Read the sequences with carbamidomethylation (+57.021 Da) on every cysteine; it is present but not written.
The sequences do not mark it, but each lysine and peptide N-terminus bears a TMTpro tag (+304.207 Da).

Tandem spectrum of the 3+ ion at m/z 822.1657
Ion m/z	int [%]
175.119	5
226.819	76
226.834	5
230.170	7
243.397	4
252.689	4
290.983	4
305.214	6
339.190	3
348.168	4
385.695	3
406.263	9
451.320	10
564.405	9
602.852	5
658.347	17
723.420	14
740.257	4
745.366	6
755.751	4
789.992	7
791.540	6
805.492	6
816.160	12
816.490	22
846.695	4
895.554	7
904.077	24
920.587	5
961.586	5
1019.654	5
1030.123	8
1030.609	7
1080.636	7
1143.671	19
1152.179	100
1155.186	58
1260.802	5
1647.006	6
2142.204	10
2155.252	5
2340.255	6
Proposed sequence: THDNKLQVEAIKR
Certainty: near certain
Modified residues: only the fixed ones | Elemental formula: C90[13C]21H189N25[15N]6O30 | Bonds covered: 8 of 12 | Neutral mass: 2463.475 Da | Order not fixed by the main ion series: N4-K5, L6-Q7, A10-K12
Fragment assignments: y1 175.119, whole tag 305.214, b1 406.263, b5^2+ 602.852, b3 658.347, b7^2+ 723.420, y4 791.540, prec-18^3+ 816.160, prec-17^3+ 816.490, y10-17^2+ 895.554, y10^2+ 904.077, y5 920.587, y11^2+ 961.586, y6 1019.654, y12^2+ 1030.123, y8 1260.802

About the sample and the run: Proteins were digested with trypsin. Acquisition was done on Orbitrap Fusion Lumos.